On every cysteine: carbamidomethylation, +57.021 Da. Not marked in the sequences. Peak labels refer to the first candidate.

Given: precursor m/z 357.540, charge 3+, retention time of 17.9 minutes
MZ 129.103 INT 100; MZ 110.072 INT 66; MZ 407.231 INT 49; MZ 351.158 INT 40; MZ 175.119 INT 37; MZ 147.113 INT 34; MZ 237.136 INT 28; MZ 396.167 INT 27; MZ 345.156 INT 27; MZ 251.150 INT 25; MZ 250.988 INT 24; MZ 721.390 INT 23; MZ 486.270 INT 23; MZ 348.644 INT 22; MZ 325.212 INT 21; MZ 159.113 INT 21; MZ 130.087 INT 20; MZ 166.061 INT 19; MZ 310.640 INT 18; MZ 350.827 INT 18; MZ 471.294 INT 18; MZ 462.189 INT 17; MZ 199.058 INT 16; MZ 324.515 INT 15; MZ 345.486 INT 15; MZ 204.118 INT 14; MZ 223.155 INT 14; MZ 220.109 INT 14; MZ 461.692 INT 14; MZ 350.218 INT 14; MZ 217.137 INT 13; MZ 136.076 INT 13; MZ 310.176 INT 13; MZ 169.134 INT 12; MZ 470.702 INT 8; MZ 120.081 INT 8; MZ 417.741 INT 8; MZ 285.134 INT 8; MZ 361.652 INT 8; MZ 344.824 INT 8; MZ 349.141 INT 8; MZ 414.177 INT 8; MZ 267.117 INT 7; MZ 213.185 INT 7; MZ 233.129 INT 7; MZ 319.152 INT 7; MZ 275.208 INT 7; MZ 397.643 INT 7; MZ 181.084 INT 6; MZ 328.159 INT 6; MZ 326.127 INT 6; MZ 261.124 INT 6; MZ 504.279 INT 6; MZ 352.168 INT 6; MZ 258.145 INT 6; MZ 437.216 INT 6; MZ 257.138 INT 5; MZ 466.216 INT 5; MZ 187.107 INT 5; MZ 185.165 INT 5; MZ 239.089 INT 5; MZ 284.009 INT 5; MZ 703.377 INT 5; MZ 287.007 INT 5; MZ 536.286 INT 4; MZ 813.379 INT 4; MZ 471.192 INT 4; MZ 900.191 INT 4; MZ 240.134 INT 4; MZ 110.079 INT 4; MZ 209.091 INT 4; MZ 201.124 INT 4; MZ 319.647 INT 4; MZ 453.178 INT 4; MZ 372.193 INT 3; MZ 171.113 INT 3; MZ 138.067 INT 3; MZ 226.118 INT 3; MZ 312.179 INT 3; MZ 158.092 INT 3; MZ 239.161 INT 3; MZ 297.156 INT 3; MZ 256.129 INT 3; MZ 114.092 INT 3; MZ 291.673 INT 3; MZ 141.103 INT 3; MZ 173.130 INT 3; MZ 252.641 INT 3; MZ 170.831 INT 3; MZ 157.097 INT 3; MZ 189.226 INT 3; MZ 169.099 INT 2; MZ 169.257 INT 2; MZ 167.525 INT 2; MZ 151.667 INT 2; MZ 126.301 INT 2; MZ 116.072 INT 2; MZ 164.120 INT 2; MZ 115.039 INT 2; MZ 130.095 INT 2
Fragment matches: 129.103 -> y1-H2O | 110.072 -> H immonium | 407.231 -> y3 | 147.113 -> y1 | 237.136 -> b2 | 721.390 -> y6 | 486.270 -> y8²⁺ | 130.087 -> y1-NH3 | 324.515 -> y8³⁺ | 204.118 -> y3²⁺ | 350.218 -> b3 | 136.076 -> Y immonium | 310.176 -> y2 | 417.741 -> y7²⁺ | 437.216 -> int. HLGE | 703.377 -> y6-H2O | 536.286 -> b5
Top candidate: VHLGEKPYK (confidence 0.90)
Matched intensity: 38%
Species: Homo sapiens
Neutral mass: 1069.598 Da
Order taken from the database: G4-E5

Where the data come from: The sample material stems from Homo sapiens. enzyme=trypsin. Peptide fragmentation: HCD.